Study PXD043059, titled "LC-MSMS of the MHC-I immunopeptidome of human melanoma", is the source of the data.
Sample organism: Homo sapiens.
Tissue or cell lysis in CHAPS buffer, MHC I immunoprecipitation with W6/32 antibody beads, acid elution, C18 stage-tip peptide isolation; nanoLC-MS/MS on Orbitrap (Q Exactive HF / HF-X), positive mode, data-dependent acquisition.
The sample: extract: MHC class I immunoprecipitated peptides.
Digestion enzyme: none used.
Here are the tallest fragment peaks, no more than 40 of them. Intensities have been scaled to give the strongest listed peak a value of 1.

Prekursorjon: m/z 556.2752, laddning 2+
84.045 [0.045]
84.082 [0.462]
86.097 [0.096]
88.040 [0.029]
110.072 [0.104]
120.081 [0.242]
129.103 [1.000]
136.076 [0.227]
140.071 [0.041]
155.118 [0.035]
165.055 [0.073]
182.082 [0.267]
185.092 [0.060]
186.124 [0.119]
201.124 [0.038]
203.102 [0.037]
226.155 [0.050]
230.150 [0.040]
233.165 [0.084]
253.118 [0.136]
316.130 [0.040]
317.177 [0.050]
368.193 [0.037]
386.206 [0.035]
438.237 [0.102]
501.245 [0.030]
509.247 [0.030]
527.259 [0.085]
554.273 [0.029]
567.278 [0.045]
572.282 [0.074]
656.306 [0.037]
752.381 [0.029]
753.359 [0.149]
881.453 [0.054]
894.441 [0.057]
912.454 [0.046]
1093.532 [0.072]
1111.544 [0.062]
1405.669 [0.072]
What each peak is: 182.082 = y1 +Y, 253.118 = y2 +A, 438.237 = y4 +GK, 567.278 = y5 +E, 753.359 = y6 +W, 881.453 = y7 +K, 527.259 = b4-H2O, 656.306 = b5-H2O, 912.454 = b8-H2O, 203.102 = a2, 1111.544 = precursor, 386.206 = EGKA internal, 501.245 = KWEG internal, 84.045 = E-H2O immonium, 84.082 = K-NH3 immonium, 136.076 = Y immonium
Peptide call: ETKWEGKAY [very high, 99%]
Modifications: none
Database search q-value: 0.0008
Protein match: UPF0462 protein C4orf33 (C4orf33, Q8N1A6)
Protein's organism: Homo sapiens